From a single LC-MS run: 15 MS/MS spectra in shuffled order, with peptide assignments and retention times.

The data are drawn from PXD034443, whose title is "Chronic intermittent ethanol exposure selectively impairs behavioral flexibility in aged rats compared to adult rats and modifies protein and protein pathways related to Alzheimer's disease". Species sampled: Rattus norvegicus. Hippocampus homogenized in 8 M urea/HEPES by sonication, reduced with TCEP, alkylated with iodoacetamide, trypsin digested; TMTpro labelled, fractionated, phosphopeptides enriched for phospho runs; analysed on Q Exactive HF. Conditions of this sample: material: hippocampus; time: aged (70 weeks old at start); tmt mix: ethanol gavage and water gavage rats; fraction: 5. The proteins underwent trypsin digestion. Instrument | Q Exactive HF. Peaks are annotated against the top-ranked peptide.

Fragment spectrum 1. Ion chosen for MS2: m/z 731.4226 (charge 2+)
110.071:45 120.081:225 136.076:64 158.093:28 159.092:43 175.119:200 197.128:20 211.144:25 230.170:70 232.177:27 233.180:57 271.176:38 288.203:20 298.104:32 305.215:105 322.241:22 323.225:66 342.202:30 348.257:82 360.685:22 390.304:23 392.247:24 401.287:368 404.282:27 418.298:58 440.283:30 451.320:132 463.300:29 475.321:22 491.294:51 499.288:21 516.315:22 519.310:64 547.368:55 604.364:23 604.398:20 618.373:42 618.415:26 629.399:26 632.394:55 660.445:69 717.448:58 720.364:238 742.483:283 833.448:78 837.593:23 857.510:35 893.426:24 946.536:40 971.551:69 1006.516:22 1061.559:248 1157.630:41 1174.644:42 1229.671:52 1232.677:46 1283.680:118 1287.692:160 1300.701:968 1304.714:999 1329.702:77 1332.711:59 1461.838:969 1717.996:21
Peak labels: 175.119: y1 +R; 288.203: y2 +L; 401.287: y3 +L; 516.315: y4 +D; 629.399: y5 +L; 742.483: y6 +I; 857.510: y7 +D; 971.551: y8 +N; 491.294: b1 +(tmtpro)-W; 720.364: b3 +ND; 833.448: b4 +I; 946.536: b5 +L; 1061.559: b6 +D; 1174.644: b7 +L; 158.093: y1-NH3; 271.176: y2-NH3; 499.288: y4-NH3; 463.300: a1; 1461.838: prec; 342.202: int. DIL; 159.092: Imm-W; 305.215: tag ion
ID: (tmtpro)-WNDILDLLR (confidence 0.99)
Elution time: 102.3 minutes

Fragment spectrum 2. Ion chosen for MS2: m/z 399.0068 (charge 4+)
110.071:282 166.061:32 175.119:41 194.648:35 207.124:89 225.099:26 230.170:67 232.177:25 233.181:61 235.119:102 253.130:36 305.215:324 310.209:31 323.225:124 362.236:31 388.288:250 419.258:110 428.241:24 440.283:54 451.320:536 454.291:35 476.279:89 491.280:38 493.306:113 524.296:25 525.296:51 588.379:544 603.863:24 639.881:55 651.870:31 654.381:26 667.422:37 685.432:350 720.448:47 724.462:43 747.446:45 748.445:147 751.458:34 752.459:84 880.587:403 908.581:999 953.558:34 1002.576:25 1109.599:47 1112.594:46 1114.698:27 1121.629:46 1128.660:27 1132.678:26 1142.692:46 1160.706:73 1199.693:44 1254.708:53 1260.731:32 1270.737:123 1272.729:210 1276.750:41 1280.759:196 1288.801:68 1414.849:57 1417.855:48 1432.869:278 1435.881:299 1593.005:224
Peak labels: 451.320: y1 +K(tmtpro); 588.379: y2 +H; 685.432: y3 +P; 362.236: b1 +(tmtpro)-G; 419.258: b2 +G; 476.279: b3 +G; 908.581: b4 +K(tmtpro); 1142.692: b6 +PH; 667.422: y3-H2O; 880.587: a4; 1114.698: a6; 1593.005: prec; 110.071: Imm-H; 305.215: tag ion
ID: (tmtpro)-GGGK(tmtpro)PHK(tmtpro) (confidence 0.99)
Elution time: 24.6 minutes

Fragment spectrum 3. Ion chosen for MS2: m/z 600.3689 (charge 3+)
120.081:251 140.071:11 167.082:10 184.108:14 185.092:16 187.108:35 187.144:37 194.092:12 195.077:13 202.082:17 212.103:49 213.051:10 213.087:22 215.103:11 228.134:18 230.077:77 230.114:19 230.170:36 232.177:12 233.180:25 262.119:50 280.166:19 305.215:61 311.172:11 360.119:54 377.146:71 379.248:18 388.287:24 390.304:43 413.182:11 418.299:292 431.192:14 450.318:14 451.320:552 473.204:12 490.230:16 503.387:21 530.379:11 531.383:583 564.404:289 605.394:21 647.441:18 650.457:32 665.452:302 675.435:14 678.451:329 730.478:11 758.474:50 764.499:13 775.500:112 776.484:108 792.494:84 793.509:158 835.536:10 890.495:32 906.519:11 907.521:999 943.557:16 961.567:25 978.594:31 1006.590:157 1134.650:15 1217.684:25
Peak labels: 451.320: y1 +K(tmtpro); 564.404: y2 +L; 665.452: y3 +T; 793.509: y4 +Q; 418.299: b1 +(tmtpro)-L; 531.383: b2 +L; 678.451: b3 +F; 792.494: b4 +N; 907.521: b5 +D; 1006.590: b6 +V; 1134.650: b7 +Q; 647.441: y3-H2O; 775.500: y4-H2O; 776.484: y4-NH3; 890.495: b5-NH3; 1217.684: b8-H2O; 390.304: a1; 503.387: a2; 650.457: a3; 764.499: a4; 978.594: a6; 187.108: int. DV-CO; 202.082: int. ND-CO; 212.103: int. QT-H2O; 215.103: int. DV; 228.134: int. VQ; 230.077: int. ND; 230.114: int. QT; 262.119: int. FN; 377.146: int. FND; 490.230: int. LFND; 120.081: Imm-F; 305.215: tag ion
ID: (tmtpro)-LLFNDVQTLK(tmtpro) (confidence 0.99)
Elution time: 85.7 minutes

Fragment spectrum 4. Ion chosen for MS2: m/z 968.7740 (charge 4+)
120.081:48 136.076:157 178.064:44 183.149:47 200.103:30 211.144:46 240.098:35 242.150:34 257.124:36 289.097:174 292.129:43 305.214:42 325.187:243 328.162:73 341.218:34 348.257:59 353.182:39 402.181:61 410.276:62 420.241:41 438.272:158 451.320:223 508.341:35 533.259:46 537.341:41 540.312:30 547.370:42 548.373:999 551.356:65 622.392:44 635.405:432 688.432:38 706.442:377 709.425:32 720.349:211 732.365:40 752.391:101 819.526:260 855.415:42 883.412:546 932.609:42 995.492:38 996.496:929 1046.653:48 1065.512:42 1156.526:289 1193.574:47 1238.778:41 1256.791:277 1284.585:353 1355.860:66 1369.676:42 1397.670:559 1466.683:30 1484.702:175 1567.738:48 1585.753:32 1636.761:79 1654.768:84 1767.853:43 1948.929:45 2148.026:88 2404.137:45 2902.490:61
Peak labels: 451.320: y1 +K(tmtpro); 548.373: y2 +P; 635.405: y3 +S; 706.442: y4 +A; 819.526: y5 +L; 932.609: y6 +I; 1046.653: y7 +N; 1256.791: y9 +PL; 1355.860: y10 +V; 420.241: b1 +(tmtpro)-D; 720.349: b4 +EGN; 883.412: b5 +Y; 996.496: b6 +I; 1156.526: b7 +C(cam); 1284.585: b8 +Q; 1397.670: b9 +I; 1484.702: b10 +S; 1585.753: b11 +T; 1948.929: b14 +SLY; 2148.026: b16 +QA; 2404.137: b18 +QQ; 688.432: y4-H2O; 1238.778: y9-H2O; 1466.683: b10-H2O; 1567.738: b11-H2O; 1654.768: b12-H2O; 1767.853: b13-H2O; 855.415: a5; 1369.676: a9; 183.149: int. PL-CO; 200.103: int. QA; 211.144: int. PL; 242.150: int. QI; 257.124: int. QQ; 289.097: int. C(cam)Q; 292.129: int. YQ; 325.187: int. PLN; 328.162: int. QAQ; 341.218: int. QIV; 402.181: int. IC(cam)Q; 438.272: int. QIVP; 551.356: int. PLNIL; 622.392: int. PLNILA; 136.076: Imm-Y; 305.214: tag ion
ID: (tmtpro)-DEGNYIC(cam)QISTSLYQAQQIVPLNILASPK(tmtpro) (confidence 0.99)
Elution time: 105.5 minutes

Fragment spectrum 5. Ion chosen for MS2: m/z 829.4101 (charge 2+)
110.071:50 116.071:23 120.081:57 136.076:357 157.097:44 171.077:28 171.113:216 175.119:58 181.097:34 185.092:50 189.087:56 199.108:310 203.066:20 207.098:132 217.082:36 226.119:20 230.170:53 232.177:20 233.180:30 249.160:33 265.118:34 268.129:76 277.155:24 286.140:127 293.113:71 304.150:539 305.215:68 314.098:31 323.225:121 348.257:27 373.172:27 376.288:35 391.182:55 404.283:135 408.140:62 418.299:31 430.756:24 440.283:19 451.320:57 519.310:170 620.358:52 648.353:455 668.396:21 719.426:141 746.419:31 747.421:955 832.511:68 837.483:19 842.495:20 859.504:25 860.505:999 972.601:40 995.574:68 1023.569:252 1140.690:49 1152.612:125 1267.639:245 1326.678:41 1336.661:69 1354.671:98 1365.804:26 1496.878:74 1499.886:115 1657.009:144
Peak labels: 207.098: y2 +TS; 304.150: y3 +P; 391.182: y4 +S; 404.283: b1 +(tmtpro)-V; 519.310: b2 +D; 648.353: b3 +E; 747.421: b4 +V; 860.505: b5 +L; 1023.569: b6 +Y; 1152.612: b7 +E; 1267.639: b8 +D; 1354.671: b9 +S; 189.087: y2-H2O; 286.140: y3-H2O; 373.172: y4-H2O; 842.495: b5-H2O; 1336.661: b9-H2O; 376.288: a1; 620.358: a3; 719.426: a4; 832.511: a5; 995.574: a6; 1326.678: a9; 157.097: int. SP-CO; 171.113: int. PT-CO; 181.097: int. PT-H2O; 185.092: int. SP; 199.108: int. PT; 203.066: int. DS; 249.160: int. LY-CO; 265.118: int. YE-CO; 277.155: int. LY; 293.113: int. YE; 408.140: int. YED; 136.076: Imm-Y; 305.215: tag ion
ID: (tmtpro)-VDEVLYEDSPTS (confidence 0.99)
Elution time: 78.6 minutes

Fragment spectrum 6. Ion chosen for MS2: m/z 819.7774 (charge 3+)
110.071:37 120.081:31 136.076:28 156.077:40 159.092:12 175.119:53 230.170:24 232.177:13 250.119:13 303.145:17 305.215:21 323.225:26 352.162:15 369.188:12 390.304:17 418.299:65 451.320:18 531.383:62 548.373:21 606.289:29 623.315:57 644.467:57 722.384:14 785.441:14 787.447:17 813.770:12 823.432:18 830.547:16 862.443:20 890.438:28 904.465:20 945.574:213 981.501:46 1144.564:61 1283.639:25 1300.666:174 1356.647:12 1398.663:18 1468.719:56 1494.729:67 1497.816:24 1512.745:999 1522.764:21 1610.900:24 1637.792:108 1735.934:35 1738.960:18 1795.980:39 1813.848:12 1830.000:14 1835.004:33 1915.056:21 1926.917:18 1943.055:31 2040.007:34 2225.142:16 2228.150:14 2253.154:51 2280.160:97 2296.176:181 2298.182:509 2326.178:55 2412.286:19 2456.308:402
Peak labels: 175.119: y1 +R; 623.315: y5; 722.384: y6 +V; 823.432: y7 +T; 981.501: y9 +GT; 1144.564: y10 +Y; 1300.666: y11 +R; 1512.745: y13 +PD; 1813.848: y15 +WD; 2040.007: y17 +IL; 418.299: b1 +(tmtpro)-L; 531.383: b2 +I; 644.467: b3 +L; 830.547: b4 +W; 945.574: b5 +D; 1735.934: b12; 1835.004: b13 +V; 606.289: y5-NH3; 1283.639: y11-NH3; 1398.663: y12-NH3; 1494.729: y13-H2O; 390.304: a1; 813.770: prec-H2O^3; 369.188: int. PDR; 136.076: Imm-Y; 159.092: Imm-W; 305.215: tag ion
ID: (tmtpro)-LILWDPDRYGTTVPYTSR (confidence 0.99)
Elution time: 83.2 minutes

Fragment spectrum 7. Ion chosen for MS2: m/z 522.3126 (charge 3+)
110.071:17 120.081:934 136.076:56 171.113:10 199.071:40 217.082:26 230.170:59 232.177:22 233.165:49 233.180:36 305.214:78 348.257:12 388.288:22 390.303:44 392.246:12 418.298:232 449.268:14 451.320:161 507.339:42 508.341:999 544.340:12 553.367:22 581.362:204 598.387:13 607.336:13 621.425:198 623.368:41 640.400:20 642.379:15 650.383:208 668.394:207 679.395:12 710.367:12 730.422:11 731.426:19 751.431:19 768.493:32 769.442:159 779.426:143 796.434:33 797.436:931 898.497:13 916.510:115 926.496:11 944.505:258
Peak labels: 451.320: y1 +K(tmtpro); 508.341: y2 +G; 621.425: y3 +L; 768.493: y4 +F; 449.268: y5^2 +E; 418.298: b1 +(tmtpro)-L; 581.362: b2 +Y; 668.394: b3 +S; 797.436: b4 +E; 944.505: b5 +F; 650.383: b3-H2O; 779.426: b4-H2O; 926.496: b5-H2O; 390.303: a1; 553.367: a2; 640.400: a3; 769.442: a4; 916.510: a5; 171.113: int. LG; 199.071: int. SE-H2O; 217.082: int. SE; 120.081: Imm-F; 136.076: Imm-Y; 305.214: tag ion
ID: (tmtpro)-LYSEFLGK(tmtpro) (confidence 0.95); alternatively (tmtpro)-IYSEFLGK(tmtpro) (confidence 0.05)
These differ only by I and L, which have the same mass.
Elution time: 80.5 minutes

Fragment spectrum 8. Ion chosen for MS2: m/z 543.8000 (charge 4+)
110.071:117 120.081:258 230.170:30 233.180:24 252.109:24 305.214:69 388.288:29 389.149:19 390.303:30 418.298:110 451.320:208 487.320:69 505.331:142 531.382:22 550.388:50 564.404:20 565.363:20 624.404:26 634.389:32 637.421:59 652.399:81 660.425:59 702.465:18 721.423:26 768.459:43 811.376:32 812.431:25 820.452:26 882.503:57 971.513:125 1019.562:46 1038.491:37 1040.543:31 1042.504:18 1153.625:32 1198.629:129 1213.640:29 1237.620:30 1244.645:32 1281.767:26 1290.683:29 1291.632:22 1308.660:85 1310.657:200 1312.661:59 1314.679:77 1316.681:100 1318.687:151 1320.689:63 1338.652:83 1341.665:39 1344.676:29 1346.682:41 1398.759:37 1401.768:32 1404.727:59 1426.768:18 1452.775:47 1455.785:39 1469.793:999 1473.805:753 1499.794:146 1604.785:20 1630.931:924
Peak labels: 451.320: y1 +K(tmtpro); 550.388: y2 +V; 637.421: y3 +S; 768.459: y4 +M; 882.503: y5 +N; 1019.562: y6 +H; 418.298: b1 +(tmtpro)-I; 505.331: b2 +S; 652.399: b3 +F; 812.431: b4 +C(cam); 1040.543: b6 +LD; 1153.625: b7 +I; 1290.683: b8 +H; 1404.727: b9 +N; 487.320: b2-H2O; 634.389: b3-H2O; 1604.785: b11-H2O; 390.303: a1; 624.404: a3; 389.149: int. C(cam)LD; 110.071: Imm-H; 120.081: Imm-F; 305.214: tag ion
ID: (tmtpro)-ISFC(cam)LDIHNMSVK(tmtpro) (confidence 0.99)
Elution time: 80.8 minutes

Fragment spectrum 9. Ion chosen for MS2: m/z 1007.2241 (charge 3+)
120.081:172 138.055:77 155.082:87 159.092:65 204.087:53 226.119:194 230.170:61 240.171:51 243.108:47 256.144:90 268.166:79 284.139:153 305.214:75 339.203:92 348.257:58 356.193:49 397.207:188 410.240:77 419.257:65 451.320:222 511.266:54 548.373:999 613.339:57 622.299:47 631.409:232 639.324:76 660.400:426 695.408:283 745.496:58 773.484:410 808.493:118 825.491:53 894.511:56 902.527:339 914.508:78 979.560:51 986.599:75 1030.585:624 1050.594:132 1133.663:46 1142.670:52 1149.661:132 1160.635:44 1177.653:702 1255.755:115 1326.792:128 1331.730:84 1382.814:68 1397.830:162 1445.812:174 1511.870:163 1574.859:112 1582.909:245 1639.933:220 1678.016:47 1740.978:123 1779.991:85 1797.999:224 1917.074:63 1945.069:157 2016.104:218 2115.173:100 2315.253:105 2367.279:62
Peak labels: 451.320: y1 +K(tmtpro); 548.373: y2 +P; 695.408: y3 +M(ox); 808.493: y4 +I; 1050.594: y6 +NQ; 419.257: b1 +(tmtpro)-N; 660.400: b3 +QL; 773.484: b4 +L; 902.527: b5 +E; 1030.585: b6 +Q; 1177.653: b7 +F; 1331.730: b9 +PG; 631.409: y3-CH4SO; 986.599: y6-CH4SO; 1382.814: y9-CH4SO; 1160.635: b7-NH3; 1149.661: a7; 155.082: int. PG; 243.108: int. NQ; 256.144: int. PW-CO; 268.166: int. PGI; 284.139: int. PW; 356.193: int. LNQ; 397.207: int. PGIE; 511.266: int. PWLN; 639.324: int. PWLNQ; 120.081: Imm-F; 159.092: Imm-W; 305.214: tag ion
ID: (tmtpro)-NQLLEQFPGIEPWLNQIM(ox)PK(tmtpro) (confidence 0.99)
Elution time: 101.6 minutes

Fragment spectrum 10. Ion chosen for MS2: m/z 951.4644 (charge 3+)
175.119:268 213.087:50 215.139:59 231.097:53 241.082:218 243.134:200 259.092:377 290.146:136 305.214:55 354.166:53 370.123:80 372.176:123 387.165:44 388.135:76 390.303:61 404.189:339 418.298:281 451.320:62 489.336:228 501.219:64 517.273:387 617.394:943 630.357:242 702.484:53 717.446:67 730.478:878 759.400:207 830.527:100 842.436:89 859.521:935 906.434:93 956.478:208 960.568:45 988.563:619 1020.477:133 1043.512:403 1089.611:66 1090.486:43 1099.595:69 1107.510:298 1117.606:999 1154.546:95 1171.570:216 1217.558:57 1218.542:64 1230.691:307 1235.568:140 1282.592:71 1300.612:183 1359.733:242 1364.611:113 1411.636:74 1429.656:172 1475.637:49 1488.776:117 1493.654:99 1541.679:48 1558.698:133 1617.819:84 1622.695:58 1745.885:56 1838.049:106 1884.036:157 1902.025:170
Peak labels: 175.119: y1 +R; 290.146: y2 +D; 404.189: y3 +N; 517.273: y4 +L; 630.357: y5 +L; 759.400: y6 +E; 906.434: y7 +M(ox); 1020.477: y8 +N; 1107.510: y9 +S; 1235.568: y10 +Q; 1364.611: y11 +E; 1493.654: y12 +E; 1622.695: y13 +E; 418.298: b1 +(tmtpro)-I; 489.336: b2 +A; 617.394: b3 +Q; 730.478: b4 +L; 859.521: b5 +E; 988.563: b6 +E; 1117.606: b7 +E; 1230.691: b8 +L; 1359.733: b9 +E; 1488.776: b10 +E; 1617.819: b11 +E; 1745.885: b12 +Q; 387.165: y3-NH3; 842.436: y7-CH4SO; 956.478: y8-CH4SO; 1043.512: y9-CH4SO; 1090.486: y9-NH3; 1171.570: y10-CH4SO; 1217.558: y10-H2O; 1218.542: y10-NH3; 1300.612: y11-CH4SO; 1429.656: y12-CH4SO; 1475.637: y12-H2O; 1558.698: y13-CH4SO; 1099.595: b7-H2O; 390.303: a1; 702.484: a4; 960.568: a6; 1089.611: a7; 215.139: int. LE-CO; 231.097: int. EE-CO; 241.082: int. EE-H2O; 243.134: int. LE; 259.092: int. EE; 354.166: int. LEE-H2O; 370.123: int. EEE-H2O; 372.176: int. LEE; 388.135: int. EEE; 501.219: int. LEEE; 305.214: tag ion
ID: (tmtpro)-IAQLEEELEEEQSNM(ox)ELLNDR (confidence 0.99)
Elution time: 91.2 minutes

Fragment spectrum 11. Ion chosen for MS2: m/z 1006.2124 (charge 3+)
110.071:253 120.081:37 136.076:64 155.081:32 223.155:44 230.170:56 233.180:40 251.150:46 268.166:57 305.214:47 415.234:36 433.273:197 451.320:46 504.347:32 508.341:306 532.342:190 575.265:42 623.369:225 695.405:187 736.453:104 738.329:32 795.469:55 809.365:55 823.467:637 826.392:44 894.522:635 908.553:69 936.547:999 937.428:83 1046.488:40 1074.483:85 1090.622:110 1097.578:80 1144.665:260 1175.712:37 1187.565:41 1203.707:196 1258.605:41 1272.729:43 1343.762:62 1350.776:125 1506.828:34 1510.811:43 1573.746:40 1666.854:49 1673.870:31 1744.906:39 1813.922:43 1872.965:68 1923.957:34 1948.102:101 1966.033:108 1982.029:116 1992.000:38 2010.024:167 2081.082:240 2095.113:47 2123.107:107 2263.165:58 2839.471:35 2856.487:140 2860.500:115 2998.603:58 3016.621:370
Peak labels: 451.320: y1 +K(tmtpro); 508.341: y2 +G; 623.369: y3 +D; 736.453: y4 +I; 894.522: y6 +AS; 1144.665: y8 +HI; 1272.729: y9 +Q; 1343.762: y10 +A; 1506.828: y11 +Y; 1666.854: y12 +C(cam); 1813.922: y13 +F; 2081.082: y16 +PGL; 433.273: b1 +(tmtpro)-Q; 532.342: b2 +V; 695.405: b3 +Y; 823.467: b4 +Q; 936.547: b5 +L; 1090.622: b7 +PG; 1203.707: b8 +L; 1350.776: b9 +F; 1510.811: b10 +C(cam); 1673.870: b11 +Y; 1744.906: b12 +A; 1872.965: b13 +Q; 2010.024: b14 +H; 2123.107: b15 +I; 1097.578: b16^2 +A; 1966.033: y15-H2O; 1992.000: b14-H2O; 2263.165: b17-H2O; 504.347: a2; 795.469: a4; 908.553: a5; 1175.712: a8; 1982.029: a14; 2095.113: a15; 3016.621: prec; 155.081: int. PG; 223.155: int. HI-CO; 251.150: int. HI; 268.166: int. LPG; 415.234: int. PGLF; 575.265: int. PGLFC(cam); 738.329: int. PGLFC(cam)Y; 110.071: Imm-H; 120.081: Imm-F; 136.076: Imm-Y; 305.214: tag ion
ID: (tmtpro)-QVYQLPGLFC(cam)YAQHIASIDGK(tmtpro) (confidence 0.99)
Elution time: 93.5 minutes

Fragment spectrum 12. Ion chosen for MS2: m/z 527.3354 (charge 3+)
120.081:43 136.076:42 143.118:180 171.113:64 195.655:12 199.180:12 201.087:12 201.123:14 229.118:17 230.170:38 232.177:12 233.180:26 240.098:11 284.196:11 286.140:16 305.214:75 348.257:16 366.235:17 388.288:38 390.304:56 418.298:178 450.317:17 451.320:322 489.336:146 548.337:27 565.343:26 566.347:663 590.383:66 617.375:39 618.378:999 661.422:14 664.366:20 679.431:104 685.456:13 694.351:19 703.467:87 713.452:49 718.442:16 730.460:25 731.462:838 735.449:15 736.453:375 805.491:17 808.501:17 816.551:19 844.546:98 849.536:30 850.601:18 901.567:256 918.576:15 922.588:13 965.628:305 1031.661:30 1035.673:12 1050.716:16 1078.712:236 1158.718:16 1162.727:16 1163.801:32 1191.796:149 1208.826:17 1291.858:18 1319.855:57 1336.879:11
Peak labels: 451.320: y1 +K(tmtpro); 566.347: y2 +D; 679.431: y3 +L; 736.453: y4 +G; 849.536: y5 +L; 418.298: b1 +(tmtpro)-I; 489.336: b2 +A; 618.378: b3 +E; 731.462: b4 +L; 844.546: b5 +L; 901.567: b6 +G; 548.337: y2-H2O; 661.422: y3-H2O; 718.442: y4-H2O; 713.452: b4-H2O; 390.304: a1; 590.383: a3; 703.467: a4; 816.551: a5; 143.118: int. LG-CO; 171.113: int. LG; 201.087: int. AE; 201.123: int. LD-CO; 229.118: int. LD; 284.196: int. LLG; 286.140: int. GLD; 305.214: tag ion
ID: (tmtpro)-IAELLGLDK(tmtpro) (confidence 0.99)
Elution time: 94.0 minutes

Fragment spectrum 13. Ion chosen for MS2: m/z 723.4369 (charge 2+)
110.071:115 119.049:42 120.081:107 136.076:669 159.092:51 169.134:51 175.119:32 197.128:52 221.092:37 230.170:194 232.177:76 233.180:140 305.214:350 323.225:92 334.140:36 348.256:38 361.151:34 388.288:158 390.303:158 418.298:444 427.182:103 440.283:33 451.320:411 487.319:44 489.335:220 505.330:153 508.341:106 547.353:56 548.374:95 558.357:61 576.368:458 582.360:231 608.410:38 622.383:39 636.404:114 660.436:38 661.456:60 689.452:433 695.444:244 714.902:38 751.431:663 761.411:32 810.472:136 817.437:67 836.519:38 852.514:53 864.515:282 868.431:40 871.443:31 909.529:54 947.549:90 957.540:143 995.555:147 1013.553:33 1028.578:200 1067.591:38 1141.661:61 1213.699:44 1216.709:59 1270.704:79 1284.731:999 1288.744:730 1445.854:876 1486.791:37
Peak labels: 451.320: y1 +K(tmtpro); 582.360: y2 +M; 695.444: y3 +I; 810.472: y4 +D; 957.540: y5 +F; 1028.578: y6 +A; 418.298: b1 +(tmtpro)-L; 489.335: b2 +A; 636.404: b3 +F; 751.431: b4 +D; 864.515: b5 +I; 995.555: b6 +M; 390.303: a1; 608.410: a3; 836.519: a5; 334.140: int. AFD; 120.081: Imm-F; 305.214: tag ion
ID: (tmtpro)-LAFDIMK(tmtpro) (confidence 0.99)
Elution time: 84.2 minutes

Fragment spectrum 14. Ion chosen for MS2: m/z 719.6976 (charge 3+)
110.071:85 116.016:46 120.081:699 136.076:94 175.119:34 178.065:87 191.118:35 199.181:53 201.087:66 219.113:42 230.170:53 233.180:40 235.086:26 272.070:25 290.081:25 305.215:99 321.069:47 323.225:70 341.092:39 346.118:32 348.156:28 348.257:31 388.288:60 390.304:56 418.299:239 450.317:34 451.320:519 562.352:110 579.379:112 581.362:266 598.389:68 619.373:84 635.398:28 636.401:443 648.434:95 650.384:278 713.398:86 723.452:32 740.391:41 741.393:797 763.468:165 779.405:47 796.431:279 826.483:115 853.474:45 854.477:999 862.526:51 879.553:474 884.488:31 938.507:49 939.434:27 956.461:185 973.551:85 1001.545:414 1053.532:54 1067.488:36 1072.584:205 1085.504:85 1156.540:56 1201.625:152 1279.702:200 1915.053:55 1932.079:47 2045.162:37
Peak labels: 451.320: y1 +K(tmtpro); 579.379: y2 +Q; 636.401: y3 +G; 796.431: y4 +C(cam); 956.461: y5 +C(cam); 1085.504: y6 +E; 1156.540: y7 +A; 418.299: b1 +(tmtpro)-L; 581.362: b2 +Y; 741.393: b3 +C(cam); 854.477: b4 +L; 1001.545: b5 +F; 1072.584: b6 +A; 1201.625: b7 +E; 562.352: y2-NH3; 619.373: y3-NH3; 779.405: y4-NH3; 939.434: y5-NH3; 1067.488: y6-H2O; 390.304: a1; 713.398: a3; 826.483: a4; 973.551: a5; 191.118: int. FA-CO; 201.087: int. AE; 219.113: int. FA; 272.070: int. EC(cam)-H2O; 290.081: int. EC(cam); 321.069: int. C(cam)C(cam); 346.118: int. C(cam)GQ; 348.156: int. FAE; 120.081: Imm-F; 136.076: Imm-Y; 305.215: tag ion
ID: (tmtpro)-LYC(cam)LFAEC(cam)C(cam)GQK(tmtpro) (confidence 0.99)
Elution time: 82.5 minutes

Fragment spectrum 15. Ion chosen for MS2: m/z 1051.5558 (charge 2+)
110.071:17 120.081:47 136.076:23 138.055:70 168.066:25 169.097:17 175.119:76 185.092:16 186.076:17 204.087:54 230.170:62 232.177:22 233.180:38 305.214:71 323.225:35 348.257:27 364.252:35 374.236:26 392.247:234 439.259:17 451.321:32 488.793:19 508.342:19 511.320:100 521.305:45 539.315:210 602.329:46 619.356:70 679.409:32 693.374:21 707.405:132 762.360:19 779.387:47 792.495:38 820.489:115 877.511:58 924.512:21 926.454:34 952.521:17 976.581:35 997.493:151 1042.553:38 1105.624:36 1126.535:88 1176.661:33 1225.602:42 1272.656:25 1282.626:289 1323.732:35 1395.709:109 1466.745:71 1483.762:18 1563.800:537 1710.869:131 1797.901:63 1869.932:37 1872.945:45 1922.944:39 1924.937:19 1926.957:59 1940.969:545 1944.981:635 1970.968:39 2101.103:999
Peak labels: 175.119: y1 +R; 619.356: y5; 779.387: y6 +C(cam); 926.454: y7 +F; 997.493: y8 +A; 1126.535: y9 +E; 1225.602: y10 +V; 1282.626: y11 +G; 1395.709: y12 +I; 1466.745: y13 +A; 1563.800: y14 +P; 1710.869: y15 +F; 392.247: b1 +(tmtpro)-S; 539.315: b2 +F; 707.405: b4 +PA; 820.489: b5 +I; 877.511: b6 +G; 976.581: b7 +V; 1105.624: b8 +E; 1176.661: b9 +A; 1323.732: b10 +F; 1483.762: b11 +C(cam); 602.329: y5-NH3; 762.360: y6-NH3; 521.305: b2-H2O; 364.252: a1; 511.320: a2; 679.409: a4; 792.495: a5; 1042.553: prec-H2O^2; 169.097: int. PA; 185.092: int. PS; 120.081: Imm-F; 305.214: tag ion
ID: (tmtpro)-SFPAIGVEAFC(cam)PSFLR (confidence 0.99)
Elution time: 97.8 minutes